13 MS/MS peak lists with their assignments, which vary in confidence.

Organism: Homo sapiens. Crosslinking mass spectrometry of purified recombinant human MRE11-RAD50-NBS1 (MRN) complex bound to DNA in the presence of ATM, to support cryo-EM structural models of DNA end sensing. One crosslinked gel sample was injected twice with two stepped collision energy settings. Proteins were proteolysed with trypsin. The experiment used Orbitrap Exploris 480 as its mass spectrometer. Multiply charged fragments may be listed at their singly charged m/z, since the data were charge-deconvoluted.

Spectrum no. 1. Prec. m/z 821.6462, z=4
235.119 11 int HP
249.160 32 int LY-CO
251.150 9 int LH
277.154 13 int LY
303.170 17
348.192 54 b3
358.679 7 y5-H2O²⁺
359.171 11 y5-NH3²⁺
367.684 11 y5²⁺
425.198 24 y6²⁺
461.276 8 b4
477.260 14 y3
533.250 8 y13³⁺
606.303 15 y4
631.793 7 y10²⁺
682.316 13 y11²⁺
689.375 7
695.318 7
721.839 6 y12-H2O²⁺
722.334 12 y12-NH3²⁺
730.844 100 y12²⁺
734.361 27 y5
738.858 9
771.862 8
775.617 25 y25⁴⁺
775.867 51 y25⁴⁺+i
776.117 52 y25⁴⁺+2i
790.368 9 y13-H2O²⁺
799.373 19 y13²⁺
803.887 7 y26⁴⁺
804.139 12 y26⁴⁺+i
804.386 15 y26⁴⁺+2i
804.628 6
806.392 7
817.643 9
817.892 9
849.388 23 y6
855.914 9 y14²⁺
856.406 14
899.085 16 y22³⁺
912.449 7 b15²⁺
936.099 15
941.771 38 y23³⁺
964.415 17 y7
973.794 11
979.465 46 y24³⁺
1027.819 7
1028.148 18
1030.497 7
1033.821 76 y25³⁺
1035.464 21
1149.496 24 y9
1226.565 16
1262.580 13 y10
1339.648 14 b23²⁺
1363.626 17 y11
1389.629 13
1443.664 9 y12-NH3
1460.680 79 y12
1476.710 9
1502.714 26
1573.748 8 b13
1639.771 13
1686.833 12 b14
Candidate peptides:
1) ALYLQQRPEDETELHPTLNADDQEC(pam)KR (confidence 75%)
2) something unlisted (confidence 25%)
Neutral mass: 3282.556 Da

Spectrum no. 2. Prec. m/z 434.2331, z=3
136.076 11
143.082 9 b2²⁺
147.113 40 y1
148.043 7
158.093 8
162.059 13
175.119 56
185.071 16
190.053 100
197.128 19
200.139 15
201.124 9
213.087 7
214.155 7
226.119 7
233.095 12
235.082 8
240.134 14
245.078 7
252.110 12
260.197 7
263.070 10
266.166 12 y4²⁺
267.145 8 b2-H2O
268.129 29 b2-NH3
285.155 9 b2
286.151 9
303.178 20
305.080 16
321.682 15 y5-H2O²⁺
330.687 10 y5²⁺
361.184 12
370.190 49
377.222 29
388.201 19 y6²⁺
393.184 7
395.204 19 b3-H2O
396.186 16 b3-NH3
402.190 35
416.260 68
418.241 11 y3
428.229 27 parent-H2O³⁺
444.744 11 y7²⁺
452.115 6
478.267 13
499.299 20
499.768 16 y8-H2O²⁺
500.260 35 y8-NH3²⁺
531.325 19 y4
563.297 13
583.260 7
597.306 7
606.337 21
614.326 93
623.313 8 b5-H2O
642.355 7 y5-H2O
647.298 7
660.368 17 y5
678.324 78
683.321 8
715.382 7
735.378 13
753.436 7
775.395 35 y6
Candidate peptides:
1) QK(fo)QIDEIRDK (confidence 85%)
2) (fo)-QKQIDEIRDK (confidence 5%)
Positional isomers that this scan does not fully resolve.
PTMs: formylation on K2
Source protein: DNA repair protein RAD50 (RAD50, Q92878)
Species: Homo sapiens
Neutral mass: 1299.677 Da
Order taken from the database: Q1-K2, R8-D9

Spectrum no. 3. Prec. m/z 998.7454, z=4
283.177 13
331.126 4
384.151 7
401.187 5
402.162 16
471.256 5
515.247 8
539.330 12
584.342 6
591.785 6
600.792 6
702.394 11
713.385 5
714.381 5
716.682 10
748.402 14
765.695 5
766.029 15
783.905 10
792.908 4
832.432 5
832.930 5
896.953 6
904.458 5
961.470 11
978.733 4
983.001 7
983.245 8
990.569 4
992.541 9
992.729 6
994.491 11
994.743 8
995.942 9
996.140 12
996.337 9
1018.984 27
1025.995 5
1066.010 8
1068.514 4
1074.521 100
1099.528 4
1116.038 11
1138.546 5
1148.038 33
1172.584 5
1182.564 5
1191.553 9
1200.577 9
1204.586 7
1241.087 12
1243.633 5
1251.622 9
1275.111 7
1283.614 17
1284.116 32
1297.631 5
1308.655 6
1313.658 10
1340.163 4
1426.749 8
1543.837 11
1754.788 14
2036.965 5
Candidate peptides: unknown
Neutral mass: 3990.952 Da

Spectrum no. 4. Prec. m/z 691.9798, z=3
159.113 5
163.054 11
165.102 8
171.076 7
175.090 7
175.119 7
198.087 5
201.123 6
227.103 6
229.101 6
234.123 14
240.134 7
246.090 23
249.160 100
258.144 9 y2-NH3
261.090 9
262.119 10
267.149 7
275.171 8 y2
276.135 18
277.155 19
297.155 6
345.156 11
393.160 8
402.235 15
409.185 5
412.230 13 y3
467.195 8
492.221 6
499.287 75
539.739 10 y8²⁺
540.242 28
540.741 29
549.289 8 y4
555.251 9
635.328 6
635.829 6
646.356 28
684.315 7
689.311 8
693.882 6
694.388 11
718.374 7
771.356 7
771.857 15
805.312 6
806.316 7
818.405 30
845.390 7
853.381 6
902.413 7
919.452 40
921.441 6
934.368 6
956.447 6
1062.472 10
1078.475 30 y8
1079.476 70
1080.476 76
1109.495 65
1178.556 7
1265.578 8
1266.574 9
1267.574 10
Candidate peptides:
1) AAMNFFQSVPEC(cam)E(me)HHQK (confidence 20%)
2) AAMNFFQSVPE(me)C(cam)EHHQK (confidence 20%)
3) something unlisted (confidence 60%)
Positional isomers that this scan does not fully resolve.
Neutral mass: 2072.918 Da

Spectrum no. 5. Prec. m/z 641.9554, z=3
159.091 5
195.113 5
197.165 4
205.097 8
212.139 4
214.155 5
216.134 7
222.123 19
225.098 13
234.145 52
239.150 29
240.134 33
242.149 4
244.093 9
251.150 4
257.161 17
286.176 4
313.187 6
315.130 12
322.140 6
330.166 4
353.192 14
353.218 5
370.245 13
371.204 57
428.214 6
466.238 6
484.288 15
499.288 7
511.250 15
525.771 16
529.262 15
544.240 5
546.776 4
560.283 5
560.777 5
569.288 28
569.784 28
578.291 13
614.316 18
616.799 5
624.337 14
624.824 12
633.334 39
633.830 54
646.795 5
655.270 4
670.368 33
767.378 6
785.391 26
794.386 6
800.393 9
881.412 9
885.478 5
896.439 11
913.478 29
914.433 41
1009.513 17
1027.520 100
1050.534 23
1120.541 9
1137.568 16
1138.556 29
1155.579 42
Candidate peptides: no reliable match
Neutral mass: 1922.844 Da

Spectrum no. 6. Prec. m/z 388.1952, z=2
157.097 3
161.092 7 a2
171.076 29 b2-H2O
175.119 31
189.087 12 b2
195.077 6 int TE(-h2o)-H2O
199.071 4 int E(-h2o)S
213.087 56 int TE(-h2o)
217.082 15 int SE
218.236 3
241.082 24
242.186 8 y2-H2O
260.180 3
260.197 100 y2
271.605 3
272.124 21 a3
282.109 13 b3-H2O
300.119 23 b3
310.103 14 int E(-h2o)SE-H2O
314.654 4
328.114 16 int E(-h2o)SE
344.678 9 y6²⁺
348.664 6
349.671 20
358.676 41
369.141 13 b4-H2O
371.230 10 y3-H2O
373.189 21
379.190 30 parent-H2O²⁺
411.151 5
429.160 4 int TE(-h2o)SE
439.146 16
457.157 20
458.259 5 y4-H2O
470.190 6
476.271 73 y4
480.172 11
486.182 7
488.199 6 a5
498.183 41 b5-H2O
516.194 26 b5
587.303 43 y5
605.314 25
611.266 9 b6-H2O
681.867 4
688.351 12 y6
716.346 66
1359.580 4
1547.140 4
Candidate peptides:
1) STE(-h2o)SELK (confidence 55%)
2) ST(-h2o)ESELK (confidence 30%)
Positional isomers that this scan does not fully resolve.
Source protein: DNA repair protein RAD50 (RAD50, Q92878)
Species: Homo sapiens
Neutral mass: 774.376 Da

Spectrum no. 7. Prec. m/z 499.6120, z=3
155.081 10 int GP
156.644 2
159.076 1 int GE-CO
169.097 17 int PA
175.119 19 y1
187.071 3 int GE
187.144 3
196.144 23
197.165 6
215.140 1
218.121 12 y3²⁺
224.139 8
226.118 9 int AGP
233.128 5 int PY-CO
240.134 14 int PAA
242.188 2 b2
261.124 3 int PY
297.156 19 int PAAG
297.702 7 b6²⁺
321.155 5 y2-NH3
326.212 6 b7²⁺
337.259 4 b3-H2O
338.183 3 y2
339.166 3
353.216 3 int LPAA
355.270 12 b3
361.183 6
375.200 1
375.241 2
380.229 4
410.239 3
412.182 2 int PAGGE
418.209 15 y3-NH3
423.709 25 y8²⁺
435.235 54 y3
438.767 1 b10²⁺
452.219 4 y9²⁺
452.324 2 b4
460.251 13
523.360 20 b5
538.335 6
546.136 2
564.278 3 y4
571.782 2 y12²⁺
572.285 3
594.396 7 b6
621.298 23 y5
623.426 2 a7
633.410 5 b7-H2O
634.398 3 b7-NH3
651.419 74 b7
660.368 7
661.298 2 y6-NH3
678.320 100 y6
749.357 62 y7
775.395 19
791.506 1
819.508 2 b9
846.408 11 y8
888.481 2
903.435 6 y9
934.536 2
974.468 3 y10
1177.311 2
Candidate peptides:
1) KLLPAAGPAGGEPYR (confidence 99%)
PTMs: none
Source protein: Nibrin (NBN, O60934)
Species: Homo sapiens
Neutral mass: 1495.814 Da
Peptide ends: one end was not made by the enzyme
Order taken from the database: K1-L2

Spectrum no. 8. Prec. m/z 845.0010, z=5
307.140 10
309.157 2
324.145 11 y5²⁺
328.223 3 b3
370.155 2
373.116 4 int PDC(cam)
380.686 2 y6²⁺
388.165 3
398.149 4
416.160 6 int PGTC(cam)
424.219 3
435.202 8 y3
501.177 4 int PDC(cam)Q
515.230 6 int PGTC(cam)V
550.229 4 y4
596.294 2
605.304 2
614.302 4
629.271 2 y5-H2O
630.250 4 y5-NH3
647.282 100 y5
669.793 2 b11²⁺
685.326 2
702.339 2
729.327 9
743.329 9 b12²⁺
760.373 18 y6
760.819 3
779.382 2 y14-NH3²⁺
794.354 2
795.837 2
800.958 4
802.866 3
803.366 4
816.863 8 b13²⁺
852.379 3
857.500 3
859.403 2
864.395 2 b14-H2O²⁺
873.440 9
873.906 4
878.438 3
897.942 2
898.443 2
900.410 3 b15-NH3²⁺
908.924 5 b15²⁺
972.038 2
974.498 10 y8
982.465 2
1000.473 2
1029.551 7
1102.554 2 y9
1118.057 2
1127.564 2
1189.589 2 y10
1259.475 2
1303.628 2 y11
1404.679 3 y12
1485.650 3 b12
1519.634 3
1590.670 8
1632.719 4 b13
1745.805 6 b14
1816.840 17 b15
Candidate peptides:
1) LITEENEEEHNFFLAPGTC(cam)VVDTGITNSQTLIPDC(cam)QK isolated at M+1 (confidence 90%)
PTMs: carbamidomethylation on C19 and carbamidomethylation on C35
Source protein: Nibrin (NBN, O60934)
Species: Homo sapiens
Neutral mass: 4219.969 Da (M+1 peak)
Order taken from the database: L1-T3, E4-N11, P16-I25, T30-L31, C35-K37

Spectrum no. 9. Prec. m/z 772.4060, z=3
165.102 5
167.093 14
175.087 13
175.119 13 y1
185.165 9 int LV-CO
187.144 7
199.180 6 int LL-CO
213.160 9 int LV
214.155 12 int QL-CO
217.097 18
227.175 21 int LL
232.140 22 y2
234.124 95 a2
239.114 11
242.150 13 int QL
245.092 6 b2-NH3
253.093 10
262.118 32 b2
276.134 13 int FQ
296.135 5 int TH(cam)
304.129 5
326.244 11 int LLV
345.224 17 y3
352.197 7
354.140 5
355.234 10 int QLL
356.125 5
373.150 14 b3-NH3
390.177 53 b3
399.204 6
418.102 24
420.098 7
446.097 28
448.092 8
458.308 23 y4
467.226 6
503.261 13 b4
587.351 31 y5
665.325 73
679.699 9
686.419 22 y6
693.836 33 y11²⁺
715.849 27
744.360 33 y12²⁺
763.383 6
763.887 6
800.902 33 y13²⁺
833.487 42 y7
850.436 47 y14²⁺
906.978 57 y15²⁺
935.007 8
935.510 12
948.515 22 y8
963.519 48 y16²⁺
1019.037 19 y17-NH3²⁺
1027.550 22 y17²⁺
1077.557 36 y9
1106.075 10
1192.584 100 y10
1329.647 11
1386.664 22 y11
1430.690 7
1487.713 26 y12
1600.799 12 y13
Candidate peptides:
1) NFQLLVITH(cam)DEDFVELLGR (confidence 75%)
2) something unlisted (confidence 25%)
Neutral mass: 2314.196 Da

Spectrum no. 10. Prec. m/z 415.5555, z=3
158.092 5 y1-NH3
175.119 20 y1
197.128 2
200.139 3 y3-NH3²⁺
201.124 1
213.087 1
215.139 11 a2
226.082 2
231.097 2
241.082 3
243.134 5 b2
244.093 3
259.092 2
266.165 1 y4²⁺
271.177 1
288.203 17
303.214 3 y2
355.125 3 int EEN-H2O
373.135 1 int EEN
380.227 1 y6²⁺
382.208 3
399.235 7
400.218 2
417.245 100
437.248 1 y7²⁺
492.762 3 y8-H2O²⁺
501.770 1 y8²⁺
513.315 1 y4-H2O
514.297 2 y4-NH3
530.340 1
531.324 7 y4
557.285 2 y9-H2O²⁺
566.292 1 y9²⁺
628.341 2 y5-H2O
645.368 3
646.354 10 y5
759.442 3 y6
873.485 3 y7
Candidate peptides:
1) LEENIDN(deam)IKR (confidence 95%)
PTMs: deamidation on N7
Source protein: DNA repair protein RAD50 (RAD50, Q92878)
Species: Homo sapiens
Neutral mass: 1243.645 Da
Order taken from the database: N7-I8

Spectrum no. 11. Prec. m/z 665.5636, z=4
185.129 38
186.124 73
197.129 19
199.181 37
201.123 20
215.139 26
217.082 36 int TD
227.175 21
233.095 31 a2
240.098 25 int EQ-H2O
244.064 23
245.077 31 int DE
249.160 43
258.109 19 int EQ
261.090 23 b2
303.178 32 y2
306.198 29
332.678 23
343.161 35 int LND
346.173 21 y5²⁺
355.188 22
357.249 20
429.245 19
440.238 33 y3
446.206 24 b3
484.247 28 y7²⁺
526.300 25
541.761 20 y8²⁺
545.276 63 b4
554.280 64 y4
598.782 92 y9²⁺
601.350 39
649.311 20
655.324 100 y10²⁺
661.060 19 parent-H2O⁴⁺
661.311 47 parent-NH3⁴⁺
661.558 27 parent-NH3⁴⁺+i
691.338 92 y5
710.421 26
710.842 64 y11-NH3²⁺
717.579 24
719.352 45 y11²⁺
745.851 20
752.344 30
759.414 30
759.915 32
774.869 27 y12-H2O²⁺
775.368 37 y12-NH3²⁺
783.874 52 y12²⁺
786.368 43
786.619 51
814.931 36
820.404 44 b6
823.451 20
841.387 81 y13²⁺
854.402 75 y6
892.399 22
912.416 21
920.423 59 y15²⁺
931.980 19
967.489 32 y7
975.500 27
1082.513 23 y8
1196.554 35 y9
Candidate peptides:
1) MEK(cam)VFQGTDEQLNDLYHNHQR (confidence 70%)
2) something unlisted (confidence 30%)
Neutral mass: 2658.225 Da

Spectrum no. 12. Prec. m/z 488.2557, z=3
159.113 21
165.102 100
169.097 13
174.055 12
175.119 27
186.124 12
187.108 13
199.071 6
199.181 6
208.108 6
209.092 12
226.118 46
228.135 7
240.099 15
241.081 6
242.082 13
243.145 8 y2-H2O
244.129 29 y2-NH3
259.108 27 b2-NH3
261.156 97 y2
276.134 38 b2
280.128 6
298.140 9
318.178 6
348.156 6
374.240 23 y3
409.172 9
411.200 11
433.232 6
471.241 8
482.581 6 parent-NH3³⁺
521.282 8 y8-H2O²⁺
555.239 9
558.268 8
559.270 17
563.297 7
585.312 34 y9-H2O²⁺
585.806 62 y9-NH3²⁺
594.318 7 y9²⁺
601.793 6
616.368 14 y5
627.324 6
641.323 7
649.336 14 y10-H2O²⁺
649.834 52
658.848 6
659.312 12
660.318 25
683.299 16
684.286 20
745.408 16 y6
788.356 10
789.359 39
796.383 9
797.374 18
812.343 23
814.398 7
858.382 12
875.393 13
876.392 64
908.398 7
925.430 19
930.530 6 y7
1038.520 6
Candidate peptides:
1) FQQEK(cam)EELINK (confidence 75%)
2) something unlisted (confidence 25%)
Neutral mass: 1461.745 Da

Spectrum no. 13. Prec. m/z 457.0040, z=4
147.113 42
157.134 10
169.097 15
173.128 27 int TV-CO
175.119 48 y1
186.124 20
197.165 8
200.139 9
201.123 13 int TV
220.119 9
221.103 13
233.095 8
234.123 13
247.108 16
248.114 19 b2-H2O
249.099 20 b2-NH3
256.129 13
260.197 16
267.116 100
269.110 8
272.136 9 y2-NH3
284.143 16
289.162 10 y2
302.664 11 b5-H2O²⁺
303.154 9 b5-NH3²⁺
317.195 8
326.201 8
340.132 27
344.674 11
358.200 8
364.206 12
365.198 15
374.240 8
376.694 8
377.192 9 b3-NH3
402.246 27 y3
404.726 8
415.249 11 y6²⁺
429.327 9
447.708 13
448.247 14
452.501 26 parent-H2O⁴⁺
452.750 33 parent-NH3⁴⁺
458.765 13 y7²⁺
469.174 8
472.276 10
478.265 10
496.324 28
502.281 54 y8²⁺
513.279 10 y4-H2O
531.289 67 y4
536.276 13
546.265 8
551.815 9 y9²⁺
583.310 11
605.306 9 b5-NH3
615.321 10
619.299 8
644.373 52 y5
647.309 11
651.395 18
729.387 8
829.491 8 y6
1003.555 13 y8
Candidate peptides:
1) QHKLDTVSSK(cam)IELNR (confidence 90%)
PTMs: carbamidomethylation on K10
Source protein: DNA repair protein RAD50 (RAD50, Q92878)
Species: Homo sapiens
Neutral mass: 1823.987 Da
Order taken from the database: Q1-T6